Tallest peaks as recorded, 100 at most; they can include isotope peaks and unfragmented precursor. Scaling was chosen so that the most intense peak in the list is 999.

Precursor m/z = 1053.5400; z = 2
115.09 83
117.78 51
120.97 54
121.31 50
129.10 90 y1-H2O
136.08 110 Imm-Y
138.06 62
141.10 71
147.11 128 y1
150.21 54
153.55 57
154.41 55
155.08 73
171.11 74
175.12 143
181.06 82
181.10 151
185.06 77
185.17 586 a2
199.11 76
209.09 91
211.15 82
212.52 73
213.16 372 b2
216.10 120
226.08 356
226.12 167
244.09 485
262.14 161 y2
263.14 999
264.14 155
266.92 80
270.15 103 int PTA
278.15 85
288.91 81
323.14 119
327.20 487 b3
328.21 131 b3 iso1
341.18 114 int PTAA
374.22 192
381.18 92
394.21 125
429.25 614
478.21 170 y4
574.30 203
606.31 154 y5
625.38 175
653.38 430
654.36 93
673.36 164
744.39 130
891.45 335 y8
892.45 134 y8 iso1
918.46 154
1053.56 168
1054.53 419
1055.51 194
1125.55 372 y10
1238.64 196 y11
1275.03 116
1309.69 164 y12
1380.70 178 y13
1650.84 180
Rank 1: VINEPTAAALAYGLDKSEDK via the M+1 peak
ID confidence: 0.90
Mods: none | Molecular formula: C92H149N23O33 | Calculated monoisotopic mass: 2104.0688 Da | Matched intensity: 35% | Protein's organism: Homo sapiens | Observed mass: 2105.065 Da (M+1 peak) | Residues the ladder does not order: V1-I2, E4-A7, A11-Y12, G13-D15, S17-E18

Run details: Origin (species): Homo sapiens. Digestion enzyme: trypsin. Fragmentation: HCD.